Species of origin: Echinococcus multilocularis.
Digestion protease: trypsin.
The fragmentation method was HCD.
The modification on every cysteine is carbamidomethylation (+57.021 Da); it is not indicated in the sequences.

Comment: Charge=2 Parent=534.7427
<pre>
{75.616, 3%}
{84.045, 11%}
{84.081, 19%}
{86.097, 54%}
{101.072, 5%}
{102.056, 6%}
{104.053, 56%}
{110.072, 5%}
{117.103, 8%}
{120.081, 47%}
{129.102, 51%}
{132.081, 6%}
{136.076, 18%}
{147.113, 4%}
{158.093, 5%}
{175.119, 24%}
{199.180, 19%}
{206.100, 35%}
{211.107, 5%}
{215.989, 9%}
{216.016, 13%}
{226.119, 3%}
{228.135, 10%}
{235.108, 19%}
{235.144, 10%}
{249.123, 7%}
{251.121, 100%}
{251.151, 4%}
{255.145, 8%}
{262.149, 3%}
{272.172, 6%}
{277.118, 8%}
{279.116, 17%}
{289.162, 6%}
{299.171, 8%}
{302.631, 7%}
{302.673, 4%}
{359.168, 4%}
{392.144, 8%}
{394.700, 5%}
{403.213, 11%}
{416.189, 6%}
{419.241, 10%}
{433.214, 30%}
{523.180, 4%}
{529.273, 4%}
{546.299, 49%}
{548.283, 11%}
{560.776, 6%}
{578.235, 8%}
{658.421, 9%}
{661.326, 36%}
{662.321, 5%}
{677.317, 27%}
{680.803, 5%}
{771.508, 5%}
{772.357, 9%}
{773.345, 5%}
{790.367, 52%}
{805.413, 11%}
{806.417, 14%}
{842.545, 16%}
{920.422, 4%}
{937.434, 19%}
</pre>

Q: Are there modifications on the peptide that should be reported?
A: No, none.

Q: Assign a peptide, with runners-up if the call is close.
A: MFEDLGNSR (high)

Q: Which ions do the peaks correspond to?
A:
- 84.045: imm(E-H2O)
- 86.097: imm(L/I)
- 102.056: imm(E)
- 104.053: imm(M)
- 120.081: imm(F)
- 158.093: y1-NH3+
- 175.119: y1+
- 249.123: internal FE-CO
- 251.121: a2+
- 262.149: y2+
- 277.118: internal FE
- 279.116: b2+
- 359.168: y3-NH3+
- 392.144: internal FED
- 416.189: y4-NH3+
- 433.214: y4+
- 523.180: b4+
- 529.273: y5-NH3+
- 546.299: y5+
- 661.326: y6+
- 772.357: y7-H2O+
- 773.345: y7-NH3+
- 790.367: y7+
- 937.434: y8+
Probably co-isolated: VQAIIELKR, charge 2, m/z 535.34; its peaks: b2+ 228.135, b3+ 299.171, y5+ 658.421, y6+ 771.508, y7+ 842.545